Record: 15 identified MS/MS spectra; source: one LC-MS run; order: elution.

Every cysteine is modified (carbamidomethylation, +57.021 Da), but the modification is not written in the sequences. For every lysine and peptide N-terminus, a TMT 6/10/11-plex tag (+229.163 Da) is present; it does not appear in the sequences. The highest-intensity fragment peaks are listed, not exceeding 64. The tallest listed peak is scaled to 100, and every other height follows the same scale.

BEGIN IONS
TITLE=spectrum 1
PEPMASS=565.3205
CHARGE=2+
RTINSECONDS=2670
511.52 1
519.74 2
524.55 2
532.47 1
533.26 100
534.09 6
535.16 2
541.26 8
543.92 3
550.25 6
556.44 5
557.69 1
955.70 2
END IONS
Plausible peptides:
1. AGM(+15.99)THVIR 90%
Formula: C45[13C]4H85N14[15N]O13S
Matched intensity: 5%
Backbone bonds with an ion: 1 of 7
Taxon: Paratrimastix pyriformis
Marked peaks: y4 (524.55), prec-H2O++ (556.44)

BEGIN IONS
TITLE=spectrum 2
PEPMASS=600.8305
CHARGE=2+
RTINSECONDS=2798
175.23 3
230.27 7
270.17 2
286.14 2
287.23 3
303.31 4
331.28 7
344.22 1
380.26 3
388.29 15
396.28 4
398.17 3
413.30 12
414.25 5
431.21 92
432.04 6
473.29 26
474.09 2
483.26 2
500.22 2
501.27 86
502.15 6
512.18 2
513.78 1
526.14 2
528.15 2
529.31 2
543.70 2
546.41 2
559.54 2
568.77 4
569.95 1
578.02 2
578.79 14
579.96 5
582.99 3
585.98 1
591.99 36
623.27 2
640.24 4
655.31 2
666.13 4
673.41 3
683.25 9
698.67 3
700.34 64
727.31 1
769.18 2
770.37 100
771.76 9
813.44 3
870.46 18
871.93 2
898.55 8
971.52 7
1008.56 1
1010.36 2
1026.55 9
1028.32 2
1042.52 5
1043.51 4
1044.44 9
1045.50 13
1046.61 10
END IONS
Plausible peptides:
1. TGIPGDQQR 99%
Formula: C47[13C]4H86N15[15N]O17
Matched intensity: 76%
Backbone bonds with an ion: 7 of 8
Taxon: Paratrimastix pyriformis
Marked peaks: y1 (175.23), b1 (331.28), b2 (388.29), y3-H2O (413.30), y3 (431.21), y3 iso1 (432.04), a3 (473.29), b3 (501.27), b3 iso1 (502.15), prec-H2O++ (591.99), b5 (655.31), y6-NH3 (683.25), y6 (700.34), b6 (770.37), y7 (813.44), y8 (870.46), b7 (898.55), b8-H2O (1008.56), b8 (1026.55)

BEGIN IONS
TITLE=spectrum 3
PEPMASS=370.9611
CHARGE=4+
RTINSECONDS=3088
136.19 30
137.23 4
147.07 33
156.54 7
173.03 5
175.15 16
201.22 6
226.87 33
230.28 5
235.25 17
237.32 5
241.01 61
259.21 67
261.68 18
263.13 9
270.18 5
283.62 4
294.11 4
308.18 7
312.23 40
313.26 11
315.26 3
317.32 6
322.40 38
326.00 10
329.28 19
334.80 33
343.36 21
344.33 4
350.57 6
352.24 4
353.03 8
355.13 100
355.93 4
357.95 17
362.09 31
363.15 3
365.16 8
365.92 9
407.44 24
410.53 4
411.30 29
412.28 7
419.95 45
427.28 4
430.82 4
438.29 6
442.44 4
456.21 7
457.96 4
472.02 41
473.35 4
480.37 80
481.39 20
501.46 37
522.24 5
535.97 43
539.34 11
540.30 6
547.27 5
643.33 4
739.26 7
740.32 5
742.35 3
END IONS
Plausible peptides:
1. LHYVAEQVHR 99%
Formula: C64[13C]4H106N19[15N]O17
Matched intensity: 52%
Backbone bonds with an ion: 8 of 9
Taxon: Paratrimastix pyriformis
Marked peaks: imm(Y) (136.19), y1 (175.15), b2++ (241.01), y2 (312.23), a1 (315.26), b3++ (322.40), y5++ (334.80), b1 (343.36), b5++ (407.44), y3 (411.30), y3 iso1 (412.28), y7++ (419.95), b6++ (472.02), b2 (480.37), b2 iso1 (481.39), y8++ (501.46), b7++ (535.97), y4 (539.34), b3 (643.33)

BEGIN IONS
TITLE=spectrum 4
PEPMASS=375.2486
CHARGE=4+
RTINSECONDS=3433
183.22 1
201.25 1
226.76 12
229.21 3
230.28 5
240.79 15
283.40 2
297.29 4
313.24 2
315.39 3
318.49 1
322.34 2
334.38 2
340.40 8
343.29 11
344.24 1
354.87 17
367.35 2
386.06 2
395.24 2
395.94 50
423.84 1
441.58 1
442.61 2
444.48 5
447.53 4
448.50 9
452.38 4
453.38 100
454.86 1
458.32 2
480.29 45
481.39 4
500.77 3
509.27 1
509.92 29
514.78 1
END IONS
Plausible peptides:
1. IHLDGKK 99%
Formula: C60[13C]12H123N14[15N]3O16
Matched intensity: 80%
Backbone bonds with an ion: 4 of 6
Taxon: Paratrimastix pyriformis
Marked peaks: b2++ (240.79), a1 (315.39), y5+++ (340.40), b1 (343.29), b4++ (354.87), y3++ (395.94), a2 (452.38), y4++ (453.38), b2 (480.29), b2 iso1 (481.39), y5++ (509.92)

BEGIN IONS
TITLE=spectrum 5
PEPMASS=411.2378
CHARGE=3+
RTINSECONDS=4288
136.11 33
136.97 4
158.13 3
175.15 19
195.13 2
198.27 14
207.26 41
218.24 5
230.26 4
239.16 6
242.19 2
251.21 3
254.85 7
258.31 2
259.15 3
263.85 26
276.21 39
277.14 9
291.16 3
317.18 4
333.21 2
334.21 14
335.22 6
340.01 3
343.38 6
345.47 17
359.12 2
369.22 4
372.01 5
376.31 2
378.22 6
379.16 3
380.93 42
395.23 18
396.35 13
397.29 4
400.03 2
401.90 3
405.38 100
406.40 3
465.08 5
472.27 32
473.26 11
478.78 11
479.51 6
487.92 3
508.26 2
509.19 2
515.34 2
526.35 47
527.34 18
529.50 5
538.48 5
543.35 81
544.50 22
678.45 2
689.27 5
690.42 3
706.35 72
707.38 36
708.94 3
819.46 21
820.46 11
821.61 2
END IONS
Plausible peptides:
1. IEAYLHTR 99%
Formula: C53[13C]4H91N14[15N]O15
Matched intensity: 81%
Backbone bonds with an ion: 7 of 7
Taxon: Paratrimastix pyriformis
Marked peaks: imm(Y) (136.11), y1-NH3 (158.13), y1 (175.15), y3++ (207.26), y2-NH3 (259.15), y4++ (263.85), y2 (276.21), b1 (343.38), y5++ (345.47), y6++ (380.93), y3-H2O (395.23), prec-H2O+++ (405.38), b2 (472.27), b2 iso1 (473.26), b6++ (478.78), a3 (515.34), y4 (526.35), y4 iso1 (527.34), b7++ (529.50), b3 (543.35), b3 iso1 (544.50), b4 (706.35), b4 iso1 (707.38), b5 (819.46), b5 iso1 (820.46)

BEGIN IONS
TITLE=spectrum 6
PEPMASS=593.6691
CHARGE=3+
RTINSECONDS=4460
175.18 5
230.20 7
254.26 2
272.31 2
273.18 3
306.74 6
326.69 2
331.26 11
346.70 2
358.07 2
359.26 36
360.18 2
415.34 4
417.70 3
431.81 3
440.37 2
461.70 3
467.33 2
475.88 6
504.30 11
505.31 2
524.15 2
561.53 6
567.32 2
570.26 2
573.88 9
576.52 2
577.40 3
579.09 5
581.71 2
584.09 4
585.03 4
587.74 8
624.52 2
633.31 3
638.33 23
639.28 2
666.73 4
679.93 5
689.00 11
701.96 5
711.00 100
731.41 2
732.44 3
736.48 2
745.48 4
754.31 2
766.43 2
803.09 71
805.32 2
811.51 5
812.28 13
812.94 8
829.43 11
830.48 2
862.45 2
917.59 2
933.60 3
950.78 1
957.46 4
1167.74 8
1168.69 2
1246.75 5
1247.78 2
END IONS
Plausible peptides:
1. EPRPLGAPVETLDR 99%
Formula: C75[13C]4H132N21[15N]O24
Matched intensity: 75%
Backbone bonds with an ion: 10 of 13
Taxon: Paratrimastix pyriformis
Marked peaks: y1 (175.18), y2-NH3 (273.18), b3++ (306.74), a1 (331.26), b1 (359.26), b1 iso1 (360.18), y7++ (415.34), b7++ (475.88), y4 (504.30), y4 iso1 (505.31), b9++ (573.88), y5 (633.31), b10++ (638.33), b11-H2O++ (679.93), b11++ (689.00), y13-H2O++ (701.96), y13++ (711.00), y6 (732.44), b12-H2O++ (736.48), b12++ (745.48), b13++ (803.09), y7-H2O (811.51), y7 (829.43), y7 iso1 (830.48), b7-NH3 (933.60), y9 (957.46), y11 (1167.74), y11 iso1 (1168.69)

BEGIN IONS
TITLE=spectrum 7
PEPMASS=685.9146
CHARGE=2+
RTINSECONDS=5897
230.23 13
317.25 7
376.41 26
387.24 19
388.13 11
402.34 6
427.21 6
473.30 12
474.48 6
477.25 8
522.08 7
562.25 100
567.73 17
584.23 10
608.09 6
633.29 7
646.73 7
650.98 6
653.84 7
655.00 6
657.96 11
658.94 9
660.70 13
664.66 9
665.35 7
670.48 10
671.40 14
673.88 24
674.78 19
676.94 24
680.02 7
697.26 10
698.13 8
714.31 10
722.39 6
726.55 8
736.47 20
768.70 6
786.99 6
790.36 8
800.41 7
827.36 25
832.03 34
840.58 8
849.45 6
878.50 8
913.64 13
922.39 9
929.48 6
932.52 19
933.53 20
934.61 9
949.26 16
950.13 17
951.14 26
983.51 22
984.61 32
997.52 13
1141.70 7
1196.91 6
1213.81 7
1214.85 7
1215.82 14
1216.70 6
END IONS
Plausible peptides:
1. SAPVLATDLVR 99%
Formula: C58[13C]4H108N15[15N]O18
Matched intensity: 16%
Backbone bonds with an ion: 7 of 10
Taxon: Paratrimastix pyriformis
Marked peaks: b1 (317.25), y3 (387.24), b4 (584.23), prec-H2O++ (676.94), b5 (697.26), b6 (768.70), y9 (983.51), b8 (984.61), b10 (1196.91)

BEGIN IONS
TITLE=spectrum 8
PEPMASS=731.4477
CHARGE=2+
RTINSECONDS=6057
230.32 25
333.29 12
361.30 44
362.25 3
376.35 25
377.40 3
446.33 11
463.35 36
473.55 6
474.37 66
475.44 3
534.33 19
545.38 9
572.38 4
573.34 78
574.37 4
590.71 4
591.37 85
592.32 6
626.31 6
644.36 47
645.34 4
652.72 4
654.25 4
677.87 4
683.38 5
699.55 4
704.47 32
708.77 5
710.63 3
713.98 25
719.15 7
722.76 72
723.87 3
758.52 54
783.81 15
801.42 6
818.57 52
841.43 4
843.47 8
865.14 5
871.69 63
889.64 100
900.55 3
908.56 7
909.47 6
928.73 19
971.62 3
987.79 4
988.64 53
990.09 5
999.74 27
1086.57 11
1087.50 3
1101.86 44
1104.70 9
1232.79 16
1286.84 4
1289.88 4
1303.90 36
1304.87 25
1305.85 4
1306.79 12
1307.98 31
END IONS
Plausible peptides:
1. MLVANLGASK 99%
Formula: C59[13C]8H118N14[15N]2O17S
Matched intensity: 75%
Backbone bonds with an ion: 9 of 9
Taxon: Paratrimastix pyriformis
Marked peaks: a1 (333.29), b1 (361.30), b1 iso1 (362.25), y1 (376.35), y1 iso1 (377.40), a2 or y2-NH3 (446.33), y2 (463.35), b2 (474.37), b2 iso1 (475.44), y3 (534.33), a3 (545.38), b3 (573.34), y4 (591.37), y4 iso1 (592.32), b4 (644.36), b4 iso1 (645.34), y5 (704.47), prec-H2O++ (722.76), b5 (758.52), y6 (818.57), b6 (871.69), y7 (889.64), a7 (900.55), b7 (928.73), y8 (988.64), b8 (999.74), b9 (1086.57), b9 iso1 (1087.50), y9 (1101.86)

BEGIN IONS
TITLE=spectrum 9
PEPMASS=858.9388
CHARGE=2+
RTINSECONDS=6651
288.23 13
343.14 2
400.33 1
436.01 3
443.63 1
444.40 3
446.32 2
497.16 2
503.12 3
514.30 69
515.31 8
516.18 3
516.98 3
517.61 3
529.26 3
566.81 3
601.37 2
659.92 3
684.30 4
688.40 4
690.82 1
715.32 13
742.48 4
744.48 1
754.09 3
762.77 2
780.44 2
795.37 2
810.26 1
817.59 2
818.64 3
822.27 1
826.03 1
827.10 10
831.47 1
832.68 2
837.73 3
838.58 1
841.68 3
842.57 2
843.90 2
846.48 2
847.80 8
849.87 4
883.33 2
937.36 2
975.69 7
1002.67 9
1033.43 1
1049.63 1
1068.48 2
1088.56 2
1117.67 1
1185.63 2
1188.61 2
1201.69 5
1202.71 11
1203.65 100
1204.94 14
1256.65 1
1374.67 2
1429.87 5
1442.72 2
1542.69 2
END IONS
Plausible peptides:
1. LGEADMEIDPEIR 99%
Formula: C70[13C]4H122N17[15N]O26S
Matched intensity: 64%
Backbone bonds with an ion: 8 of 12
Taxon: Paratrimastix pyriformis
Marked peaks: y2 (288.23), b1 (343.14), y4 (514.30), y4 iso1 (515.31), b3 (529.26), b5 (715.32), y6 (742.48), a6 (818.64), b6 (846.48), b7 (975.69), y8 (1002.67), b8 (1088.56), y10 (1188.61), b9 (1203.65), y12 (1374.67), b11 (1429.87)

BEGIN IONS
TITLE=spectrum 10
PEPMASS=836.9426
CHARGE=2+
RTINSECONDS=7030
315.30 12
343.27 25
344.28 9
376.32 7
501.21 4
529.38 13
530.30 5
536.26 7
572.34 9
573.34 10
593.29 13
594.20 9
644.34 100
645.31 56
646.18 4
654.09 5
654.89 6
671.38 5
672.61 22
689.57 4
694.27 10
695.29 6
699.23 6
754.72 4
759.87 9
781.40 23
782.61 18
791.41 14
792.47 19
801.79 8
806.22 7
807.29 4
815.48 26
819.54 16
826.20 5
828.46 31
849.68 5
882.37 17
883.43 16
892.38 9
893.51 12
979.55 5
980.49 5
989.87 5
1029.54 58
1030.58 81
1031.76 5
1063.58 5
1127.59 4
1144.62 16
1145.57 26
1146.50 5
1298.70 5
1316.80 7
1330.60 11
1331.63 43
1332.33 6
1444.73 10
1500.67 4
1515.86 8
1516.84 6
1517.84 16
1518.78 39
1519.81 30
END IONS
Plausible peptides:
1. LWDFTSTGCK 99%
Formula: C70[13C]8H119N15[15N]2O21S
Matched intensity: 36%
Backbone bonds with an ion: 9 of 9
Taxon: Paratrimastix pyriformis
Marked peaks: a1 (315.30), b1 (343.27), y1 (376.32), a2 (501.21), b2 (529.38), b2 iso1 (530.30), y2 (536.26), y3 (593.29), b3 (644.34), y4 (694.27), y5 (781.40), b4 (791.41), y6 (882.37), b5 (892.38), b6 (979.55), y7 (1029.54), y8-NH3 (1127.59), y8 (1144.62), y9 (1330.60)

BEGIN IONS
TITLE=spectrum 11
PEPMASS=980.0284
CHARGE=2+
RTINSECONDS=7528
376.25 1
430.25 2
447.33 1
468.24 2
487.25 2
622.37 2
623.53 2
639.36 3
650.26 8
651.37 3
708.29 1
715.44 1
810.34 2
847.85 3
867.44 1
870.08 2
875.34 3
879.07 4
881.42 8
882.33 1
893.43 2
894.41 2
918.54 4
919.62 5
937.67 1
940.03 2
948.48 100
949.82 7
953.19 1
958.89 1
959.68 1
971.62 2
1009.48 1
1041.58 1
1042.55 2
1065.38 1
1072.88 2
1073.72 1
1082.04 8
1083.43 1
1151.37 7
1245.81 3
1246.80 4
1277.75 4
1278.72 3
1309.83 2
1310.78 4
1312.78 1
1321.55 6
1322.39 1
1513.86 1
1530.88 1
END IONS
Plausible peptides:
1. AEGYPFM(+15.99)PLNFAK 90%
Formula: C87[13C]8H141N17[15N]2O23S
Matched intensity: 9%
Backbone bonds with an ion: 3 of 12
Taxon: Paratrimastix pyriformis
Marked peaks: a4 (622.37), b4 (650.26), b4 iso1 (651.37), b6 (894.41), y6 (918.54), y9 (1309.83)

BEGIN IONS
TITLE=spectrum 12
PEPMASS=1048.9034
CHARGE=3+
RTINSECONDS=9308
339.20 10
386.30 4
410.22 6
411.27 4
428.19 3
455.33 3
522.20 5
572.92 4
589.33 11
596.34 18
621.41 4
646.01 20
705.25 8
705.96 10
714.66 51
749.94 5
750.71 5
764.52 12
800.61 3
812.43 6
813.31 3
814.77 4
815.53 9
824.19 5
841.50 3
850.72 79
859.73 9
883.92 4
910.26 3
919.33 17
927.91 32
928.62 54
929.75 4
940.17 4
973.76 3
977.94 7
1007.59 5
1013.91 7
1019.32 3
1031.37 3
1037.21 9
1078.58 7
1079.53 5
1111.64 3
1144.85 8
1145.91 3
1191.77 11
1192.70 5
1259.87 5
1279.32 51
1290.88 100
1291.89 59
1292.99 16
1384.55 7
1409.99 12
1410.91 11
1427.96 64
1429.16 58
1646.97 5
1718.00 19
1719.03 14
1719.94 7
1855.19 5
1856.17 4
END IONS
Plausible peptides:
1. FIMDNLDLVPSATAPADTPKPLSTTA 99%
Formula: C135[13C]8H232N30[15N]2O44S
Matched intensity: 67%
Backbone bonds with an ion: 10 of 25
Taxon: Paratrimastix pyriformis
Marked peaks: y9++ (572.92), y6 (589.33), b3 (621.41), b9++ (646.01), y12++ (714.66), y13++ (749.94), y14++ (800.61), b13++ (824.19), b14-H2O++ or b5 (850.72), b14++ (859.73), y17-H2O++ (919.33), y17++ (927.91), y18++ (977.94), b7 (1078.58), b7 iso1 (1079.53), y9 (1144.85), y9 iso1 (1145.91), b8 (1191.77), b8 iso1 (1192.70), y10 (1259.87), b9 (1290.88), b9 iso1 (1291.89), y12-H2O (1409.99), y12 (1427.96), y12 iso1 (1429.16), b13 (1646.97), b14 (1718.00), b14 iso1 (1719.03), y17 (1855.19), y17 iso1 (1856.17)

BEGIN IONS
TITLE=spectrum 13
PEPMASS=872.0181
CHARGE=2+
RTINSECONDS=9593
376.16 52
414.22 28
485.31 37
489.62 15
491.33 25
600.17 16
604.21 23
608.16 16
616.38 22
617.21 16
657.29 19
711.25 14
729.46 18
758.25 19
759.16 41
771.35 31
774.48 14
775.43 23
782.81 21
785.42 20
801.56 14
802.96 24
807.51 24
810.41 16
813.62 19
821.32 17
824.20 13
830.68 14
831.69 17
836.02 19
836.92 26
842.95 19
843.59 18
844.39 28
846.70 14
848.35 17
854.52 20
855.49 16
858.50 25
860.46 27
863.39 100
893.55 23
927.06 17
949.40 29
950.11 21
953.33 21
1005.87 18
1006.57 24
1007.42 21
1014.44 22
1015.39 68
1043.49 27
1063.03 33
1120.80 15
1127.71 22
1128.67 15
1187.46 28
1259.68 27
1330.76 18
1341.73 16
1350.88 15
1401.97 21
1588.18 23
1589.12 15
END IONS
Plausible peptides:
1. LAAMLNYFTLK 99%
Formula: C77[13C]8H137N15[15N]2O19S
Matched intensity: 25%
Backbone bonds with an ion: 7 of 10
Taxon: Paratrimastix pyriformis
Marked peaks: y1 (376.16), b2 (414.22), b3 (485.31), b4 (616.38), b5-H2O (711.25), b5 (729.46), b6 (843.59), prec-H2O++ (863.39), b7 (1006.57), y6 (1014.44), y7 (1127.71), y7 iso1 (1128.67)

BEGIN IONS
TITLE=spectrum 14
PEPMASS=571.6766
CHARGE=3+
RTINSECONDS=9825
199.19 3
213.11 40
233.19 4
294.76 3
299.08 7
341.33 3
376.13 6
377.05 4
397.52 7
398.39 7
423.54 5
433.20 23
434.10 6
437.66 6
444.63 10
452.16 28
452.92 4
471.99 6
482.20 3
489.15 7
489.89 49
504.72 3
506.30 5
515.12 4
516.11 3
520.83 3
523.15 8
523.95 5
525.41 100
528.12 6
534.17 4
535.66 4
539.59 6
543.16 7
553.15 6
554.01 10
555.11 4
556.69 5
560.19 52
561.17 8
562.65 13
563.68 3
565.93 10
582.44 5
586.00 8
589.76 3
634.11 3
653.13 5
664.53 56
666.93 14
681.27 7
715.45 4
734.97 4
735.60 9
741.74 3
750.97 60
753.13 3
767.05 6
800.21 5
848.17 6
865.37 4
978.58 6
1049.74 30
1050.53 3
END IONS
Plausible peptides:
1. VPLAALALAPEGPAPP 90%
Formula: C78[13C]4H134N17[15N]O21
Matched intensity: 54%
Backbone bonds with an ion: 6 of 15
Taxon: Paratrimastix pyriformis
Marked peaks: y2 (213.11), b7++ (433.20), b8++ (489.89), b9++ (525.41), b3 (539.59), prec-H2O+++ (565.93), y7 (664.53), b12++ (666.93), y8 (735.60), b14++ (750.97), b8 (978.58), b9 (1049.74)

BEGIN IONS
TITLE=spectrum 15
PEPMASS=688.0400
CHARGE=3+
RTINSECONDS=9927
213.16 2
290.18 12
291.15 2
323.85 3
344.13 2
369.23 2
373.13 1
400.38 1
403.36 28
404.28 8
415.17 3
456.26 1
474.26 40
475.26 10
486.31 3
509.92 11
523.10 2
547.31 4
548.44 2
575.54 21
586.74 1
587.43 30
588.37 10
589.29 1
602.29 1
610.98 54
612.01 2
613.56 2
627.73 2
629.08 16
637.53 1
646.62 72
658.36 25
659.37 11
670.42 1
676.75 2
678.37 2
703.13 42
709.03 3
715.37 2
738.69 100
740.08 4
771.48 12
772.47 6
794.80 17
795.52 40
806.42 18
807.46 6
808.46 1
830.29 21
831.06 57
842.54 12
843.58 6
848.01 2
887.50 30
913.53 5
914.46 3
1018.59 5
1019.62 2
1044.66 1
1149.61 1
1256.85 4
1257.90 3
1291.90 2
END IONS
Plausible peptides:
1. VAFVCPDMAALALALDR 99%
Formula: C89[13C]4H153N22[15N]O25S2
Matched intensity: 78%
Backbone bonds with an ion: 12 of 16
Taxon: Paratrimastix pyriformis
Marked peaks: y2 (290.18), b4++ (323.85), y3 (403.36), y3 iso1 (404.28), y4 (474.26), y4 iso1 (475.26), b7++ (509.92), b3 (547.31), b3 iso1 (548.44), b8++ (575.54), y5 (587.43), y5 iso1 (588.37), b9++ (610.98), y12++ (629.08), b10++ or b4 (646.62), y6 (658.36), y6 iso1 (659.37), b11++ (703.13), y13++ (709.03), b12++ (738.69), y7 (771.48), y7 iso1 (772.47), b13++ (794.80), b5 (806.42), b5 iso1 (807.46), b14++ (830.29), y8 (842.54), y8 iso1 (843.58), y9 (913.53), y9 iso1 (914.46), b7 (1018.59), b7 iso1 (1019.62), y10 (1044.66), b8 (1149.61), y12 (1256.85), y12 iso1 (1257.90)

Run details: Sampled organism(s): Paratrimastix pyriformis. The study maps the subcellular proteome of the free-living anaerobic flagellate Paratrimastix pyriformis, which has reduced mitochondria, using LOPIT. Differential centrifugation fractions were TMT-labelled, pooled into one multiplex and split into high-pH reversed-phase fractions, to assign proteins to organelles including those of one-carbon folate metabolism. Differential centrifugation fractions (9 pellets plus cytosol); SP3 trypsin digestion; TMT10plex labelling; pooled and high-pH reversed-phase fractionated into 8 fractions; nanoLC on 50 cm EASY-Spray column, Orbitrap Fusion SPS-MS3. Proteins were digested with trypsin. Peptides were fragmented with CID and the spectra were recorded on Orbitrap Fusion. Expect fragment mass errors of up to 0.5 m/z.